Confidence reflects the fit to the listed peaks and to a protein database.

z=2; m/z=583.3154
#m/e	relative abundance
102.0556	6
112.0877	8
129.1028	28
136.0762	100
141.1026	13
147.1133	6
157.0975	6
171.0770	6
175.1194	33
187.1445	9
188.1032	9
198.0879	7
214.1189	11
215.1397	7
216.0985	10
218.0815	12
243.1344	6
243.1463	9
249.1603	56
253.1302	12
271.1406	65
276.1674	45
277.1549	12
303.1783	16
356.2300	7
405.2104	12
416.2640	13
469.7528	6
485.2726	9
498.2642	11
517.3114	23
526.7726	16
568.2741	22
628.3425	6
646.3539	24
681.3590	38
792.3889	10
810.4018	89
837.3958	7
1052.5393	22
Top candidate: IK[+114.0429]ELYETR (confidence 0.99)
PTMs: a diglycine remnant of ubiquitin on K2
Explained intensity: 61%
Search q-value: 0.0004
Neutral mass: 1164.616 Da
Order taken from the database: none
Assignments:
102.0556	imm(E)
112.0877	imm(R-NH3)
136.0762	imm(Y)
175.1194	y1+
215.1397	internal-EL-CO
243.1344	internal-EL
249.1603	internal-LY-CO
276.1674	y2+
277.1549	internal-LY
356.2300	b2+
405.2104	y3+
485.2726	b3+
526.7726	y7++
568.2741	y4+
681.3590	y5+
792.3889	y6-H2O+
810.4018	y6+
1052.5393	y7+

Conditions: This one is from Homo sapiens. Lysis in SDC buffer, reduction/alkylation, trypsin/LysC digestion; basic reversed-phase fractionation into 96 fractions concatenated into pools; K-ε-GG antibody diGly enrichment; nanoLC (50 cm C18) on Q Exactive HF-X, DDA Top12 HCD for library. Recorded for this sample: strain: U2OS; material: cells; treatment: MG132 (proteasome inhibitor); dose: 10 µM; time: 4 h; medium: DMEM with 10% fetal bovine serum; extract: diGly (K-ε-GG) antibody enrichment; fraction: pool P2. Proteolysis was carried out with trypsin. Note that fragmentation was by HCD.